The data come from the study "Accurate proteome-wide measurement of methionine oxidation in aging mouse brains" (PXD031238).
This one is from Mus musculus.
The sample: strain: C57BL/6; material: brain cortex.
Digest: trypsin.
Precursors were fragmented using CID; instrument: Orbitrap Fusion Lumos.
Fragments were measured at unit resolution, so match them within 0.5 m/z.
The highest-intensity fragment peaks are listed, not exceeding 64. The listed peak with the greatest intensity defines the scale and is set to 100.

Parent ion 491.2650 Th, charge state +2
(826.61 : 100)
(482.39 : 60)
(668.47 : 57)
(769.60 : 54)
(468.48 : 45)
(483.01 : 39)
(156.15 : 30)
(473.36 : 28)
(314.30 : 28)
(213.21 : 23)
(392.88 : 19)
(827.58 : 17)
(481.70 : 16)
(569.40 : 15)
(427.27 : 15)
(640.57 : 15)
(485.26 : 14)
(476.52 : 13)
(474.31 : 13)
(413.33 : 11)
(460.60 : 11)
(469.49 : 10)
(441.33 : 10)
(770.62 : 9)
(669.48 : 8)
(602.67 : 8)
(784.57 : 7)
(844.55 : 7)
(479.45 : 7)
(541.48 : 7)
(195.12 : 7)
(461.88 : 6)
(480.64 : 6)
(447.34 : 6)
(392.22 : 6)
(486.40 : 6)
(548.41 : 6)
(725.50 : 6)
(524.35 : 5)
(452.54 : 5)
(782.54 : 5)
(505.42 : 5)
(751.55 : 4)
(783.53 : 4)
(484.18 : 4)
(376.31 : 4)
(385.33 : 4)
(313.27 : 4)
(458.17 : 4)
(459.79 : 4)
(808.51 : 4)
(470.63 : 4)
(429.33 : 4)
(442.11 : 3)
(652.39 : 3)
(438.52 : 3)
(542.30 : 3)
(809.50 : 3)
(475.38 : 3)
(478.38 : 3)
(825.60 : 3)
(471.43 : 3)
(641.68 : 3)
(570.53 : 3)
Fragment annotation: 156.15 y1, 213.21 y2, 313.27 b3, 314.30 y3, 413.33 y4, 441.33 b4, 482.39 p-H2O 2+, 524.35 y5-NH3, 569.40 b5, 570.53 b5 M+1, 652.39 y6-NH3, 668.47 b6, 769.60 b7, 770.62 b7 M+1, 825.60 y8, 826.61 b8, 827.58 b8 M+1
Assignment: RGVQQVTGH (99%)
Mods: none
Chemical formula: C40H68N16O13
Precursor error: +0.3 ppm
Backbone bonds with an ion: 7 of 8
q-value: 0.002
From protein: NADH dehydrogenase [ubiquinone] 1 alpha subcomplex subunit 12 (Ndufa12, Q7TMF3)
Observed mass: 980.515 Da
Order not shown by the fragments: G2-V3